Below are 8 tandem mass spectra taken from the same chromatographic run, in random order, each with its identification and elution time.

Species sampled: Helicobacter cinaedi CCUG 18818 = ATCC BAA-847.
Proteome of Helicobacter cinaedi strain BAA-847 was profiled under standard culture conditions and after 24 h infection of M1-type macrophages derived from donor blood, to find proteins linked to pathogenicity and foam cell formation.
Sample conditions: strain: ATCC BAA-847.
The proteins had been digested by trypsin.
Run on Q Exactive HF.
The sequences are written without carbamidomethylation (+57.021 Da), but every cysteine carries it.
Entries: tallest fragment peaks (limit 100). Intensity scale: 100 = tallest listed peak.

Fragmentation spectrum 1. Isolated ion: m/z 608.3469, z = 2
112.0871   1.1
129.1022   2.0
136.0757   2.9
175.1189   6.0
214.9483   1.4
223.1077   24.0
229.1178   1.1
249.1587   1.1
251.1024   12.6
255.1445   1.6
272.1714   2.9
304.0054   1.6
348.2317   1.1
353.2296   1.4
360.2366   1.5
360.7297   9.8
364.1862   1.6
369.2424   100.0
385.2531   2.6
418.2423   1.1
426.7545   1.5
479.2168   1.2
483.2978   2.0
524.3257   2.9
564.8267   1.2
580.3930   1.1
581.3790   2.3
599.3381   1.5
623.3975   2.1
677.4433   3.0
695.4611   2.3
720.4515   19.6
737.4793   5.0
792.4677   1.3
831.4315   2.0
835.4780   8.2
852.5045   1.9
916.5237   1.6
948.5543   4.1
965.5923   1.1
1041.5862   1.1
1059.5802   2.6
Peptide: SYIDPVRLPR
Chance of being right: 99%
Peak annotations:
imm R-NH3	112.0871
imm Y	136.0757
y1	175.1189
a2	223.1077
ID internal	229.1178
b2	251.1024
y2-NH3	255.1445
y2	272.1714
PVR internal	353.2296
y6-NH3^2+	360.7297
b3	364.1862
y6^2+	369.2424
y3	385.2531
y7-NH3^2+	418.2423
y7^2+	426.7545
b4	479.2168
y8^2+	483.2978
y4-NH3	524.3257
y9^2+	564.8267
p-H2O^2+	599.3381
y5-NH3	623.3975
y6-NH3	720.4515
y6	737.4793
b7	831.4315
y7-NH3	835.4780
y7	852.5045
y8-NH3	948.5543
y8	965.5923
b9	1041.5862
Retention time: 70.5 min

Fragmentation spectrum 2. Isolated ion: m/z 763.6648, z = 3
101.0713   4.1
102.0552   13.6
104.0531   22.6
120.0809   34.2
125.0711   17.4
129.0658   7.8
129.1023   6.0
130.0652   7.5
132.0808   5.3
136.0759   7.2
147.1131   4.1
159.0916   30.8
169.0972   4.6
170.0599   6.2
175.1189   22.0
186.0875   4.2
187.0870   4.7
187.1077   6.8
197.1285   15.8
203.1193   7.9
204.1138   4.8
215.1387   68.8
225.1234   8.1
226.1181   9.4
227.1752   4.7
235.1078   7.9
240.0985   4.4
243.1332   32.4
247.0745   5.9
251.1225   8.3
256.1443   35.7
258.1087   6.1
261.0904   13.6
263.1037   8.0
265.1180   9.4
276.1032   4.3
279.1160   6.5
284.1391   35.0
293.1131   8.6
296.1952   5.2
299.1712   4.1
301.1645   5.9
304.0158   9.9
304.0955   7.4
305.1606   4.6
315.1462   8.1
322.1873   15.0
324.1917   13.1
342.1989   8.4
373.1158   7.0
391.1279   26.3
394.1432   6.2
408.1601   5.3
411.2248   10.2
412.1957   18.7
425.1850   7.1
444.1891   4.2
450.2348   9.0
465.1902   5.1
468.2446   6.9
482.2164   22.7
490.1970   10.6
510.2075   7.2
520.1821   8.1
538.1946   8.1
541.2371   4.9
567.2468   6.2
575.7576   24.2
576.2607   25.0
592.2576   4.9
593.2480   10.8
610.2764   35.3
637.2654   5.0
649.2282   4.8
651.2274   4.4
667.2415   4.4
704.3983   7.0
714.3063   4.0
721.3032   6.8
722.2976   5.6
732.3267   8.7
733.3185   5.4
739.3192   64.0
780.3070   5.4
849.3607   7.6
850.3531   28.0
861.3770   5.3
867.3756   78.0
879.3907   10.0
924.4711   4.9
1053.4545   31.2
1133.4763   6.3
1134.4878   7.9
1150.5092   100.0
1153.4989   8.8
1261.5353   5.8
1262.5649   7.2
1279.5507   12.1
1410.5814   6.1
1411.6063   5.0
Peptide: EIVSGMDFMEPWQEQCFR
Chance of being right: 99%
Peak annotations:
imm Q	101.0713
a1	102.0552
imm M	104.0531
imm F	120.0809
imm W	159.0916
VS-H2O internal	169.0972
y1	175.1189
VS internal	187.1077
a2	215.1387
b2-H2O	225.1234
DF-CO internal	235.1078
QE-H2O internal	240.0985
b2	243.1332
MD internal	247.0745
FM-CO internal	251.1225
PW-CO internal	256.1443
QE internal	258.1087
ME internal	261.0904
DF internal	263.1037
SGM internal	276.1032
FM internal	279.1160
PW internal	284.1391
GMD internal	304.0955
y2-NH3	305.1606
WQ internal	315.1462
y2	322.1873
b3-H2O	324.1917
b3	342.1989
SGMD internal	391.1279
MDF internal	394.1432
FME internal	408.1601
b4-H2O	411.2248
PWQ internal	412.1957
y6-H2O^2+	425.1850
WQE internal	444.1891
y3-NH3	465.1902
b5-H2O	468.2446
y3	482.2164
EPWQ internal	541.2371
y8-NH3^2+	567.2468
y8^2+	575.7576
y8^2+ 13C	576.2607
y4-NH3	593.2480
y4	610.2764
b7-H2O	714.3063
y5-H2O	721.3032
y5-NH3	722.2976
b7	732.3267
y5	739.3192
y6-H2O	849.3607
y6-NH3	850.3531
b8-H2O	861.3770
y6	867.3756
b8	879.3907
y7	1053.4545
y8-NH3	1133.4763
y8-NH3 13C	1134.4878
y8	1150.5092
y9-H2O	1261.5353
y9	1279.5507
y10	1410.5814
Retention time: 118.3 min

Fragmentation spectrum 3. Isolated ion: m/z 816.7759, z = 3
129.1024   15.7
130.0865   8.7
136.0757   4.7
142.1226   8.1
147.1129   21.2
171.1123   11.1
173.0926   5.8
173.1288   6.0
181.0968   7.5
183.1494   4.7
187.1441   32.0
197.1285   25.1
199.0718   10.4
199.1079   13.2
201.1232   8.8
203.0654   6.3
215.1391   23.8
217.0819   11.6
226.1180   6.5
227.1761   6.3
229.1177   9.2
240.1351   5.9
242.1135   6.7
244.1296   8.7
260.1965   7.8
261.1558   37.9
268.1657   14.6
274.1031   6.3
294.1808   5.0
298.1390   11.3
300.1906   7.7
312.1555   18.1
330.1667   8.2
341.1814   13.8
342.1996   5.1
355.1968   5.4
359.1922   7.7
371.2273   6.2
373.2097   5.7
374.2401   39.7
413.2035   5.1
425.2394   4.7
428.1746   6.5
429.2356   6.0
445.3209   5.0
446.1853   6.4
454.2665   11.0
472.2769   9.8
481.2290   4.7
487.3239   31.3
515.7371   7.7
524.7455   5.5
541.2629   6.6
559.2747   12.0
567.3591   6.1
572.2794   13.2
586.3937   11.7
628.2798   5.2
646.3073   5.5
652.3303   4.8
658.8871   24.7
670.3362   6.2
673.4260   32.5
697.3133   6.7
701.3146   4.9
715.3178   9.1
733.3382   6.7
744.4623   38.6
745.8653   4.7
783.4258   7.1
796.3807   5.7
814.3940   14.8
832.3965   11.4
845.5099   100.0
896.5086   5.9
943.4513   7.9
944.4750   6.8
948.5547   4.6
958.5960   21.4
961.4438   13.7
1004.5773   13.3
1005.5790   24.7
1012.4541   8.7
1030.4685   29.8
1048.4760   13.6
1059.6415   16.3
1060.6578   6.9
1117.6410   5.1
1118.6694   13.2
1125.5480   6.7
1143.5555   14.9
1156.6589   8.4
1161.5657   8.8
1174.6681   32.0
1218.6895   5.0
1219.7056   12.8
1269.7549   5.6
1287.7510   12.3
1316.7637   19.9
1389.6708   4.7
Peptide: ITASGESSVESLLDTITASVILNK
Chance of being right: 99%
Peak annotations:
y1-H2O	129.1024
y1-NH3	130.0865
y1	147.1129
TA internal	173.0926
SL-CO internal	173.1288
a2	187.1441
b2-H2O	197.1285
ES-H2O internal	199.0718
SL internal	201.1232
b2	215.1391
ES internal	217.0819
LL internal	227.1761
VE internal	229.1177
y2-NH3	244.1296
y2	261.1558
b3-H2O	268.1657
SGE internal	274.1031
SVI internal	300.1906
ESL-H2O internal	312.1555
ESL internal	330.1667
LLD internal	342.1996
b4-H2O	355.1968
TASV internal	359.1922
ASVI internal	371.2273
b4	373.2097
y3	374.2401
VESL internal	429.2356
y4	487.3239
b6-H2O	541.2629
b6	559.2747
y5	586.3937
b7	646.3073
y6	673.4260
b8	733.3382
y7	744.4623
b9-H2O	814.3940
b9	832.3965
y8	845.5099
y9	958.5960
b10	961.4438
b11-H2O	1030.4685
b11	1048.4760
y10	1059.6415
b12-H2O	1143.5555
y11-H2O	1156.6589
b12	1161.5657
y11	1174.6681
y12-H2O	1269.7549
y12	1287.7510
b14	1389.6708
Retention time: 128.1 min

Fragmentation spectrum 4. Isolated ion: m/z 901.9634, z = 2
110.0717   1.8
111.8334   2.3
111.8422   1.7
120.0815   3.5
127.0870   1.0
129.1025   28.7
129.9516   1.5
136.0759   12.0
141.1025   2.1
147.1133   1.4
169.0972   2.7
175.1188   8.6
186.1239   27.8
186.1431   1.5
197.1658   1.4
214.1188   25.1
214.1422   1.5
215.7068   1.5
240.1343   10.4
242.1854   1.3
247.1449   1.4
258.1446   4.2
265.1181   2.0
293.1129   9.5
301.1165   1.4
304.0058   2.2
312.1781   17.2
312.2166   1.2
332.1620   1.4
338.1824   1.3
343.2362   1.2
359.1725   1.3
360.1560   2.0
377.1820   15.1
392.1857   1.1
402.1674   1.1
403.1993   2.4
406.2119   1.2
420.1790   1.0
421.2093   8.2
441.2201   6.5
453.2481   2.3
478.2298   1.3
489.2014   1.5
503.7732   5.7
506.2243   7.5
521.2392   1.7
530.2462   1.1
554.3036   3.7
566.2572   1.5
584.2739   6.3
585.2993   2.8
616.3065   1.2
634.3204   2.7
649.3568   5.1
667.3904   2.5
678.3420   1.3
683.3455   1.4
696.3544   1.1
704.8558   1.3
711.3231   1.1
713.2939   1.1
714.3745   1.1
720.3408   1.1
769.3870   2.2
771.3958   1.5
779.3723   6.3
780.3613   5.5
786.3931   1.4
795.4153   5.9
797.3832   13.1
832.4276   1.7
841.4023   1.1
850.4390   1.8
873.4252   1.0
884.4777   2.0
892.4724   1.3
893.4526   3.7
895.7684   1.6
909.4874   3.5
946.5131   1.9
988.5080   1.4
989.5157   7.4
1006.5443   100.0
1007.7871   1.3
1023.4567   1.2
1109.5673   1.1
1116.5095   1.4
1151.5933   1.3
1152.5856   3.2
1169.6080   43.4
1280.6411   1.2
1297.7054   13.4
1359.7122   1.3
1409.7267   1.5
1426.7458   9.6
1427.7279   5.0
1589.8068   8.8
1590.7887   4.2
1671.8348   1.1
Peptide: NVYEKYPNQLIEHR
Chance of being right: 99%
Peak annotations:
imm H	110.0717
imm Y	136.0759
y1	175.1188
a2	186.1239
b2	214.1188
EK-H2O internal	240.1343
EK internal	258.1446
YE-CO internal	265.1181
YE internal	293.1129
y2	312.1781
b3-H2O	359.1725
b3-NH3	360.1560
b3	377.1820
YEK-H2O internal	403.1993
YEK internal	421.2093
y3	441.2201
PNQL internal	453.2481
a4	478.2298
b4-NH3	489.2014
y8^2+	503.7732
b4	506.2243
y4	554.3036
YEKY internal	584.2739
b5-H2O	616.3065
b5	634.3204
y10^2+	649.3568
y5	667.3904
a6	769.3870
b6-H2O	779.3723
b6-NH3	780.3613
y12^2+	795.4153
b6	797.3832
y7-NH3	892.4724
p-NH3^2+	893.4526
y7	909.4874
y8-NH3	989.5157
y8	1006.5443
y9-H2O	1151.5933
y9-NH3	1152.5856
y9	1169.6080
y10	1297.7054
y11-NH3	1409.7267
y11	1426.7458
y12	1589.8068
Retention time: 56.3 min

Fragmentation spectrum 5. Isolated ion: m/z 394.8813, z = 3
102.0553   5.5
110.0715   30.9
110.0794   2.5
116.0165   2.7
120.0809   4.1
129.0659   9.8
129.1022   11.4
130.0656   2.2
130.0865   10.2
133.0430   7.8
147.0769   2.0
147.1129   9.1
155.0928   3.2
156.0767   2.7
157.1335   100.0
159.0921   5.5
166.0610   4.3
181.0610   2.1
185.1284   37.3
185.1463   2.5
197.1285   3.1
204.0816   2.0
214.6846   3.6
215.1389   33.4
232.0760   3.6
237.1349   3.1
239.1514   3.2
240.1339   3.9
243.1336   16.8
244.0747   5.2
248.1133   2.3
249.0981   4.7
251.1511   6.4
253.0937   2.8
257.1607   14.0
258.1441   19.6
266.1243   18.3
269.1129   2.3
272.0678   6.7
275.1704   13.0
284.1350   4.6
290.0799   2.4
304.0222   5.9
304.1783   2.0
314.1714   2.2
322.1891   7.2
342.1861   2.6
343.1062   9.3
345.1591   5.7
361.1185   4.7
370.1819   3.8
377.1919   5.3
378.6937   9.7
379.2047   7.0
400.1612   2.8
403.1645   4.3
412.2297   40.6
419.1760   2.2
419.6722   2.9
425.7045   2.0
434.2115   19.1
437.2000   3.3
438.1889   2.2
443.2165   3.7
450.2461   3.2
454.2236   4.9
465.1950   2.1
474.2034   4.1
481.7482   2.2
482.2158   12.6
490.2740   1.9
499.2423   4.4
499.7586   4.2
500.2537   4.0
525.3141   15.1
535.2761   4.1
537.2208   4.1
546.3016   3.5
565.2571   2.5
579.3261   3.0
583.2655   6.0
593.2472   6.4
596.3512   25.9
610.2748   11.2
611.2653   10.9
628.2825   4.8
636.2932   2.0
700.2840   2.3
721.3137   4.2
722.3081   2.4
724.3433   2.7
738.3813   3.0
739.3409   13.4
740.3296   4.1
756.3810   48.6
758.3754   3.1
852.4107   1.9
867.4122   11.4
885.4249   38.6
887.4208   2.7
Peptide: LALECALHQK
Chance of being right: 99%
Peak annotations:
imm E	102.0553
imm H	110.0715
y1-H2O	129.1022
y1-NH3	130.0865
imm C(cam)	133.0430
y1	147.1129
a2	157.1335
b2	185.1284
CA-CO internal	204.0816
LE-CO internal	215.1389
CA internal	232.0760
LE internal	243.1336
LH internal	251.1511
y2-H2O	257.1607
y2-NH3	258.1441
HQ internal	266.1243
EC-H2O internal	272.0678
y2	275.1704
EC internal	290.0799
ALE internal	314.1714
ALH internal	322.1891
ECA-H2O internal	343.1062
CAL internal	345.1591
ECA internal	361.1185
y6-NH3^2+	370.1819
y6^2+	378.6937
LEC internal	403.1645
y3	412.2297
y7-H2O^2+	434.2115
y7^2+	443.2165
ALHQ internal	450.2461
ALEC internal	474.2034
CALH internal	482.2158
y8^2+	499.7586
y4	525.3141
y9^2+	535.2761
y5-NH3	579.3261
y5	596.3512
y6	756.3810
y7-H2O	867.4122
y7	885.4249
Retention time: 54.0 min

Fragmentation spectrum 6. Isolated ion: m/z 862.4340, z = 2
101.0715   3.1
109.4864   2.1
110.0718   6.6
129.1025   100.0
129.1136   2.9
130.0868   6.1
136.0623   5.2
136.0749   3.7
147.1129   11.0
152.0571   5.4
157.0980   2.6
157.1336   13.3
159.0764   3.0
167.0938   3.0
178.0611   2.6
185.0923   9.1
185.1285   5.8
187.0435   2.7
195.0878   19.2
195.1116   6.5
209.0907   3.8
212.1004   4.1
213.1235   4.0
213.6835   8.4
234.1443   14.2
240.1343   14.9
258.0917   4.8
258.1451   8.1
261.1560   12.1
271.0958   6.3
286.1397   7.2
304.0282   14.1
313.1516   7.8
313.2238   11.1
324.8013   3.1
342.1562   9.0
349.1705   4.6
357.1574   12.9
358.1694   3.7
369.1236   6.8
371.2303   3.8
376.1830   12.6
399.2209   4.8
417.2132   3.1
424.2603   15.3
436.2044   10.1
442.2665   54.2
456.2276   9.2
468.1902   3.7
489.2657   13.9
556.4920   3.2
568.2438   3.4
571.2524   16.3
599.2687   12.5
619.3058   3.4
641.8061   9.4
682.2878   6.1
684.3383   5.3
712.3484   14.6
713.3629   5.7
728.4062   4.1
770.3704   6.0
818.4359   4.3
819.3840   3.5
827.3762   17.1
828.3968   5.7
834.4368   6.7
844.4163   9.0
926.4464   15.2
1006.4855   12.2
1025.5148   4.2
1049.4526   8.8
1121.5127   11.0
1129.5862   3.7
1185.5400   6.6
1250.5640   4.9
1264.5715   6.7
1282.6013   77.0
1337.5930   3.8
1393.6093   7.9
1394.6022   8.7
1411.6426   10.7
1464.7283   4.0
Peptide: ALKEPCVVDLYSDSK
Chance of being right: 99%
Peak annotations:
y1-H2O	129.1025
y1-NH3	130.0868
imm Y	136.0749
y1	147.1129
a2	157.1336
b2	185.1285
y2	234.1443
KE-H2O internal	240.1343
PC internal	258.0917
KE internal	258.1451
b3	313.2238
y3	349.1705
PCV internal	357.1574
LKE internal	371.2303
b4-H2O	424.2603
y4	436.2044
b4	442.2665
PCVV internal	456.2276
PCVVD internal	571.2524
y5	599.2687
y11^2+	641.8061
PCVVDL internal	684.3383
y6	712.3484
y13^2+	770.3704
y7	827.3762
y8	926.4464
y9	1025.5148
y10	1185.5400
y11	1282.6013
y12-NH3	1394.6022
y12	1411.6426
Retention time: 76.0 min

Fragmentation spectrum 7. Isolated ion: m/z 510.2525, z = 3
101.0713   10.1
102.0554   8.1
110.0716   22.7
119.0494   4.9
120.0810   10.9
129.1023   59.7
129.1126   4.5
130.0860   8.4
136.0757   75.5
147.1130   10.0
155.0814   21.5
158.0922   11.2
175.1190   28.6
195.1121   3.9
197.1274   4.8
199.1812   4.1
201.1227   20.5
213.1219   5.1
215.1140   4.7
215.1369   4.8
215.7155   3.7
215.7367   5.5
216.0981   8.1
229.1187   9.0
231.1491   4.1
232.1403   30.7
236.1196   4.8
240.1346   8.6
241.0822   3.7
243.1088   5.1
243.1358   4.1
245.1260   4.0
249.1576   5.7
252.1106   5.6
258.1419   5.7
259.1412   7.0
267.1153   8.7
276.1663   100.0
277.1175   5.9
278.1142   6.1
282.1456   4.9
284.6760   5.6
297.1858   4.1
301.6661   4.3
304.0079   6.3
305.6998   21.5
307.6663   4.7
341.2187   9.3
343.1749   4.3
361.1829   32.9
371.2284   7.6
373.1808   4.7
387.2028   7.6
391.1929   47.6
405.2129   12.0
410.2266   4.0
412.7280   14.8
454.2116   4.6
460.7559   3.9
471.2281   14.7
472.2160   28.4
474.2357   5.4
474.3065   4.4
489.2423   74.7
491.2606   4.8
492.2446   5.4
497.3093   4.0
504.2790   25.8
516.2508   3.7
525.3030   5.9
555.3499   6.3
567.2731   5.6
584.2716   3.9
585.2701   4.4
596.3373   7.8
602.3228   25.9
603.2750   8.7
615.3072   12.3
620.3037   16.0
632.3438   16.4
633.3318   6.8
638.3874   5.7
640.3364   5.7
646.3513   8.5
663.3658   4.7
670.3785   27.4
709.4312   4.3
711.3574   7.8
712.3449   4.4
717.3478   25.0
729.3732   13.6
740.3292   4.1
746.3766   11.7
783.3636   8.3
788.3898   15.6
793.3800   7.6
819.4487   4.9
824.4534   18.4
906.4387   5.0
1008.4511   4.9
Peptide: KFESQYNQIDTR
Chance of being right: 99%
Peak annotations:
imm Q	101.0713
imm E	102.0554
imm F	120.0810
imm R	129.1126
imm Y	136.0757
y1-NH3	158.0922
y1	175.1190
b2-NH3	259.1412
b2	276.1663
y5-H2O^2+	307.6663
y3-H2O	373.1808
b3-H2O	387.2028
y3	391.1929
b3	405.2129
b4-H2O	474.2357
b4	492.2446
y4	504.2790
b5-NH3	603.2750
y5-NH3	615.3072
b5	620.3037
y5	632.3438
y6	746.3766
b6	783.3636
b8-NH3	1008.4511
Retention time: 44.7 min

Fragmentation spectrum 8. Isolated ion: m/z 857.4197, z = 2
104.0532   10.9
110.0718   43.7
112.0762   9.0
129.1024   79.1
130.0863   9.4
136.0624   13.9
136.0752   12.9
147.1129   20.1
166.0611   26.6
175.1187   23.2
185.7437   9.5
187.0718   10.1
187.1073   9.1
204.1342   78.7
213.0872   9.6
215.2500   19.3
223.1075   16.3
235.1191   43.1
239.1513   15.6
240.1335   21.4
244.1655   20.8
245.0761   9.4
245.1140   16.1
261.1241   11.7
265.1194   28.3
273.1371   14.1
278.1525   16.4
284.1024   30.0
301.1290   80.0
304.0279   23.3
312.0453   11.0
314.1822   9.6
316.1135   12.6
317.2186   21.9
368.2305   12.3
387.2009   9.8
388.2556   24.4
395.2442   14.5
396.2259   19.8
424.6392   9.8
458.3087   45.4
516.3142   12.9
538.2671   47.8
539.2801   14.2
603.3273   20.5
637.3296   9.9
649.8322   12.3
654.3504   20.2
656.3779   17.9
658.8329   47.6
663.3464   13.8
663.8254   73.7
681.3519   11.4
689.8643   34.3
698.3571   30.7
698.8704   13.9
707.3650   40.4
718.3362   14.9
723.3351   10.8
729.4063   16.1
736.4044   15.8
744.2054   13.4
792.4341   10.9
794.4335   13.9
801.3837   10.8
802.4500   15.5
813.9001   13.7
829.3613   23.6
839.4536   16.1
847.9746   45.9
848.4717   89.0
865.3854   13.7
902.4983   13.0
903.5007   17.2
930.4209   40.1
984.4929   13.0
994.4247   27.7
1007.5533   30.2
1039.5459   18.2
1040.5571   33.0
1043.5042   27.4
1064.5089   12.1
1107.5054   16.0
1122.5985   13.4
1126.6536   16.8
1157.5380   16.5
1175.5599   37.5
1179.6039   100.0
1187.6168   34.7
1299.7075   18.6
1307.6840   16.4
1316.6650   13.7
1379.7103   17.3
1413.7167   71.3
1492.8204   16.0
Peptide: YHPHGDTAVYDALVR
Chance of being right: 99%
Peak annotations:
imm H	110.0718
imm Y	136.0752
y1	175.1187
a2	273.1371
b2	301.1290
y4	458.3087
y12-H2O^2+	649.8322
y12^2+	658.8329
y13-H2O^2+	698.3571
y13^2+	707.3650
y6	736.4044
y9	1007.5533
y10	1122.5985
y11	1179.6039
y12	1316.6650
y13	1413.7167
Likely also present: QKGVLFHTDAVQAIGK/2 at m/z 856.48, with y1 147.1129, y2 204.1342, b3 314.1822, y3 317.2186, y4 388.2556, y5 516.3142, y9 902.4983, y12 1299.7075
Retention time: 61.9 min